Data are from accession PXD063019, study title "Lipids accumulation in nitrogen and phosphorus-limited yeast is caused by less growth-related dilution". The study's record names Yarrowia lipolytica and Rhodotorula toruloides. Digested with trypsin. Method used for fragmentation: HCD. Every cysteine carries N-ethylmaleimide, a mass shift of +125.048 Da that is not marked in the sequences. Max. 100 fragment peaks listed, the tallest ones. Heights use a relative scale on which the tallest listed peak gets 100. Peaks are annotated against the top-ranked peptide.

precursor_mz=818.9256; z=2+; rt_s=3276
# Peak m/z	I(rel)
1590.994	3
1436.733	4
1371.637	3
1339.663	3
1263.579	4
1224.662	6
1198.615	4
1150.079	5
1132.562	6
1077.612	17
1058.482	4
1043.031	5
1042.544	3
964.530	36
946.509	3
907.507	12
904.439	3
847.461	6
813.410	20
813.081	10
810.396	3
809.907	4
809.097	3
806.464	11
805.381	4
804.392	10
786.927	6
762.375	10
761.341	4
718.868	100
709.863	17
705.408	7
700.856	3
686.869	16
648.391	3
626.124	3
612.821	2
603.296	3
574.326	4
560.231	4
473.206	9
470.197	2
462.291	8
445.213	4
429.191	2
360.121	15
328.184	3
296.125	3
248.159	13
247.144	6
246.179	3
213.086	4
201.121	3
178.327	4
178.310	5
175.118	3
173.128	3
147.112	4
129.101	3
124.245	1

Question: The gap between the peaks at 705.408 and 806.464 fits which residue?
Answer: Gap: 101.056 | Match: threonine (T) | Residue mass: 101.048

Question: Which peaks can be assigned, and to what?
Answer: 147.112: y1 +K, 248.159: y2 +T, 462.291: y4 +TI, 648.391: y6 +SV, 705.408: y7 +G, 806.464: y8 +T, 907.507: y9 +T, 964.530: y10 +G, 1077.612: y11 +L, 1224.662: y12 +M[Oxidation], 612.821: y12^2, 1339.663: y13 +D, 1436.733: y14 +P, 718.868: y14^2, 762.375: y15^2 +S, 201.121: b2 +LS, 560.231: b5 +PDM[Oxidation], 129.101: y1-18, 946.509: y10-18, 686.869: y14-64^2, 709.863: y14-18^2, 1058.482: b11-18, 173.128: a2, 786.927: precursor-64^2, 809.907: precursor-18^2, 213.086: internal PD, 360.121: internal PDM[Oxidation], 473.206: internal PDM[Oxidation]L

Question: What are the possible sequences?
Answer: LSPDM[Oxidation]LGTTGSVTITK
Estimated confidence: firm, 99%

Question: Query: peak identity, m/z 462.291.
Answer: At m/z 462.291: y4, corresponding to the last 4 residues (TITK), charge 1+.